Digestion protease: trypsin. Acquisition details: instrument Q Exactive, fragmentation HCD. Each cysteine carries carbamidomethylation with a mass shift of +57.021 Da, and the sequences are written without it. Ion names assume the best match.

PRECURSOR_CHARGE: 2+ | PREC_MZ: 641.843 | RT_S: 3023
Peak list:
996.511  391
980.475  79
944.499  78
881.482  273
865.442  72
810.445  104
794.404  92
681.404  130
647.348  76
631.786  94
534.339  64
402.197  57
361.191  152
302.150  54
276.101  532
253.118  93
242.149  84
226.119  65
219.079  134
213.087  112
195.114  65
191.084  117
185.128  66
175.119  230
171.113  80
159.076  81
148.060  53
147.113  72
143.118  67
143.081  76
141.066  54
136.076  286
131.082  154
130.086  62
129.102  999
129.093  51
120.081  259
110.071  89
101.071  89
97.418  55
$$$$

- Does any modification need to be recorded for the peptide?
  None.

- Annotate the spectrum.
  175.12 (y1) | 534.34 (y4) | 681.40 (y5) | 810.45 (y6) | 881.48 (y7) | 996.51 (y8) | 159.08 (b2) | 402.20 (b4) | 141.07 (b2-H2O) | 131.08 (a2) | 120.08 (immonium F)

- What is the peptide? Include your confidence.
  SAKDAEFVFIR (prob. 99%)

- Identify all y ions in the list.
  y1, y4, y5, y6, y7 and y8.

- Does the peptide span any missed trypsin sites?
  1 missed, following K3.

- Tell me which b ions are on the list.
  b2 and b4.